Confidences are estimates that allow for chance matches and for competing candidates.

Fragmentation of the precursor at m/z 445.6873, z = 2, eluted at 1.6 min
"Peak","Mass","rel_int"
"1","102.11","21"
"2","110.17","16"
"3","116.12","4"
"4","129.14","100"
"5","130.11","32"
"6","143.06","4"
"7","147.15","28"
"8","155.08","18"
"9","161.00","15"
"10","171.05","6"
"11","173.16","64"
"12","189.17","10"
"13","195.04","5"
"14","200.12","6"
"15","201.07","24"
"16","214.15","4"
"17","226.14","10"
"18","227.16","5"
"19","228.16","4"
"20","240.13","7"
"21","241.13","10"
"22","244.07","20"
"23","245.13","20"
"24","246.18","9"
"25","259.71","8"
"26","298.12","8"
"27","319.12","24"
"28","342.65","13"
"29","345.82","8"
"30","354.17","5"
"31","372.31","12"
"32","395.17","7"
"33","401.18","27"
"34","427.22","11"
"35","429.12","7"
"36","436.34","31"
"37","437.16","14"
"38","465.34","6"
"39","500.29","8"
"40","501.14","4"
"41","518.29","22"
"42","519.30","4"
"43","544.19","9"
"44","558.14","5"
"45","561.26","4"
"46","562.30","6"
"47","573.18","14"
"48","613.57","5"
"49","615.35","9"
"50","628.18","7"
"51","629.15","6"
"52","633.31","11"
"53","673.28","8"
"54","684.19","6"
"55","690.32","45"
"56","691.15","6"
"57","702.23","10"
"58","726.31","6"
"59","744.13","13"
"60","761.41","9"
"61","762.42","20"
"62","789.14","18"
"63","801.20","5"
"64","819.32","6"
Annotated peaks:
110.17,immonium H
129.14,y1-H2O
147.15,y1
161.00,a2
171.05,b2-H2O
189.17,b2
395.17,y6++
573.18,y4
615.35,b5
684.19,y5-H2O
702.23,y5
726.31,b6-H2O
744.13,b6
789.14,y6
Top candidate: TSEHC[Carbamidomethyl]EK [high, 99%]
Bonds covered: 5 of 6; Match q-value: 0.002; Order not shown by the fragments: H4-C5

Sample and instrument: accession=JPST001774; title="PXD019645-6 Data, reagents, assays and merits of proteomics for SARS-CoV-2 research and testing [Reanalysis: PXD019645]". Digested with trypsin. Instrument for these spectra: Orbitrap Fusion Lumos. The fragment scans are low resolution (about ±0.5 m/z).